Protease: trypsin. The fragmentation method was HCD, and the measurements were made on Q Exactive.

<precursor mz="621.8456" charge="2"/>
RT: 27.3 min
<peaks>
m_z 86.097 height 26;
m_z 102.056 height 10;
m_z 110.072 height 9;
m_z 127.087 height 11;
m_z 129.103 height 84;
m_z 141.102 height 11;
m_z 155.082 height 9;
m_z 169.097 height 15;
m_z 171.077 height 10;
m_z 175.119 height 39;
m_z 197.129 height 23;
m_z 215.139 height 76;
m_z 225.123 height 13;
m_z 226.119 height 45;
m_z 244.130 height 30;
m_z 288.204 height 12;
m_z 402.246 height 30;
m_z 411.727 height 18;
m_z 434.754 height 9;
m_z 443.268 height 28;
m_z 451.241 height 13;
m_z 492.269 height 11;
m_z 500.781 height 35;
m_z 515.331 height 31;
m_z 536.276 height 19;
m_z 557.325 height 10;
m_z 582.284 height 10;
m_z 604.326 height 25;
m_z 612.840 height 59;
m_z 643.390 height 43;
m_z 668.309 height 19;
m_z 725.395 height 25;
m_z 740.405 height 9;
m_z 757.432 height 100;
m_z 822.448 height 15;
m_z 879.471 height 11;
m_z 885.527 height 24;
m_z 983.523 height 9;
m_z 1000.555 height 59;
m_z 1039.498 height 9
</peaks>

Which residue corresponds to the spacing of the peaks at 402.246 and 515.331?
Observed 113.085, residue mass 113.084, matched to leucine or isoleucine (L/I).

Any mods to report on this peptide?
Modifications to report: none.

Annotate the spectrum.
- y(1) +R, 175.119
- y(2) +I, 288.204
- y(3) +N, 402.246
- y(4) +I, 515.331
- y(5) +Q, 643.390
- y(6) +N, 757.432
- y(7) +K, 885.527
- y(7)^2+, 443.268
- y(8) +D, 1000.555
- y(8)^2+, 500.781
- y(9)^2+ +I, 557.325
- y(6)-NH3, 740.405
- y(7)-NH3^2+, 434.754
- y(8)-NH3, 983.523
- y(8)-NH3^2+, 492.269
- b(2)-H2O, 225.123
- b(5)-H2O, 582.284
- a(1), 102.056
- a(2), 215.139
- parent-H2O^2+, 612.840
- internal-DK, 244.130
- imm L/I, 86.097

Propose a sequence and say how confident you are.
EIDKNQINIR [firm]

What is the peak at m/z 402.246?
The ion observed at m/z 402.246 is y(3). It represents the last 3 residues (NIR), charge 1+.

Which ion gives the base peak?
The peak at m/z 757.432 comes from y(6), that is, the last 6 residues (NQINIR), charge 1+.